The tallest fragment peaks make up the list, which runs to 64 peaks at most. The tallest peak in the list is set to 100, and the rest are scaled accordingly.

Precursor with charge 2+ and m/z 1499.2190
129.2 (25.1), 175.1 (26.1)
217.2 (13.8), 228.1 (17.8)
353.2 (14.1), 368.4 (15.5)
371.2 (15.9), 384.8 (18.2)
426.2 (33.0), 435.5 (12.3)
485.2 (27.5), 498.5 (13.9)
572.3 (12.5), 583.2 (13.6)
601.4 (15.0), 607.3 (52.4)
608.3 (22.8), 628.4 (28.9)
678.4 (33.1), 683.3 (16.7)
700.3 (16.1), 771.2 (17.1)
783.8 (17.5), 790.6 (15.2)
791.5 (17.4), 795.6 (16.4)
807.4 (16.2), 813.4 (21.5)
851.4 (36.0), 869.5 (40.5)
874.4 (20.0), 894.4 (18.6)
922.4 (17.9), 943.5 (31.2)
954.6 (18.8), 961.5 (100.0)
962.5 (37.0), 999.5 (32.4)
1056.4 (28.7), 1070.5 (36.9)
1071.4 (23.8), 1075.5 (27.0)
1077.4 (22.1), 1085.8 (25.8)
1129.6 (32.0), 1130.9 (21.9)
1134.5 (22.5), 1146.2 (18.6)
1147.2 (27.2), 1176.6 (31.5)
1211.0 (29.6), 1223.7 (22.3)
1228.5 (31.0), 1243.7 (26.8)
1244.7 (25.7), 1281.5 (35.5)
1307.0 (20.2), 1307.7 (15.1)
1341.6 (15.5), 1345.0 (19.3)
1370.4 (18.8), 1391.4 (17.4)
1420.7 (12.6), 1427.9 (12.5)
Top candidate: AAVLSEELWGVGEDGGPSPANPGEAPTFSR
Estimated confidence: 99%
PTMs: none
Molecular formula: C131H197N35O46
Theoretical neutral mass: 2996.4152 Da
Bond coverage: 11 of 29
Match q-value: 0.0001
From protein: Rho guanine nucleotide exchange factor 15 (Arhgef15, Q5FWH6)
Residues: 366-395
Order not fixed by the main ion series: A1-E7, G10-E13, D14-S18, P19-A20, P22-G23, P26-S29
Ion assignments:
175.1 y1
607.3 y5
608.3 y5 iso1
678.4 y6
683.3 b7-NH3
700.3 b7
807.4 y7
813.4 b8
943.5 y9-H2O
961.5 y9
962.5 y9 iso1
999.5 b9
1075.5 y10
1243.7 y12
1244.7 y12 iso1
1341.6 b13

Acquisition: The sample is from Mus musculus. Sample conditions: strain: TX1072 female embryonic stem cell line or derived clone; material: embryonic stem cell nuclear extract; extract: anti-FLAG immunoprecipitation, on-bead digest. Peptides were generated by digestion with trypsin. Recorded with HCD fragmentation (instrument: Orbitrap Fusion). Fragment masses are of low resolution, good to about 0.5 m/z.